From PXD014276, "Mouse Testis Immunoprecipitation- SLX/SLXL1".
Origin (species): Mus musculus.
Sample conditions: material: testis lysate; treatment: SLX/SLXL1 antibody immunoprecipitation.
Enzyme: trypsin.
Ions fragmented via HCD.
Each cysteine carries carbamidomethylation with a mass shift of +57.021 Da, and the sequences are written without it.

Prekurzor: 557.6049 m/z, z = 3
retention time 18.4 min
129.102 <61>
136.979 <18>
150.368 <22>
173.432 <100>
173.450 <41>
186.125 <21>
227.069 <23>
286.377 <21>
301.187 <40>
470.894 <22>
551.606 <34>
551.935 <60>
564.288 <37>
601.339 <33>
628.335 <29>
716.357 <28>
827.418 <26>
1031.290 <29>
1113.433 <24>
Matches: {"EDGNKPGKEDGN(deam)KPGK": "85%", "none of these": "15%"}
Calculated monoisotopic mass: 1669.7907 Da | Precursor mass error: +1.3 ppm | Bonds covered: 4 of 15 | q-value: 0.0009 | Taxon: Staphylococcus aureus | Observed mass: 1669.793 Da | Stretches of unproven order: E1-N4, P6-E9, D10-K13, P14-K16
Peak assignments: 129.10 [y1-H2O] | 186.13 [y2-H2O] | 227.07 [b2-H2O] | 301.19 [y3] | 551.61 [parent-H2O(3+)] | 564.29 [y11(2+)] | 628.34 [y12(2+)] | 716.36 [y7]